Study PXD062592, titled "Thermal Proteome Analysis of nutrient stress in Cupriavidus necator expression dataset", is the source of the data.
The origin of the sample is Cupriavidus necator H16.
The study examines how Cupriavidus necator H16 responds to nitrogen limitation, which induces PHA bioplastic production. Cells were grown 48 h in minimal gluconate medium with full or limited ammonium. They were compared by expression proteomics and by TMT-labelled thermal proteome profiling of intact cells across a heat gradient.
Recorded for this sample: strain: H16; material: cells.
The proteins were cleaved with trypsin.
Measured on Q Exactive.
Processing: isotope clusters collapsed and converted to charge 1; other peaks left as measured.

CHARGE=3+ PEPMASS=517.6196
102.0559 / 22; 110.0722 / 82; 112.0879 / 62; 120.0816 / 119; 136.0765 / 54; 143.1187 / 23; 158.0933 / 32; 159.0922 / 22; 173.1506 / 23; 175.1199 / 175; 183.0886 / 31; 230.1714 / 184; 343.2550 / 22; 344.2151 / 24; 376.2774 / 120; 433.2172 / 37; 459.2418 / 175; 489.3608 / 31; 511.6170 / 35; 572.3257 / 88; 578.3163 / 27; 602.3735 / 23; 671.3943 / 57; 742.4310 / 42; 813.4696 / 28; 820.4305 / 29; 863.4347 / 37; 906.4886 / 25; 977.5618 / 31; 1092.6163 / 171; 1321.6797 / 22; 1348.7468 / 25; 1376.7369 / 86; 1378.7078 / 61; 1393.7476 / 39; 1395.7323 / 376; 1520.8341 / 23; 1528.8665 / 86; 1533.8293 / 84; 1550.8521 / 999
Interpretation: no confident match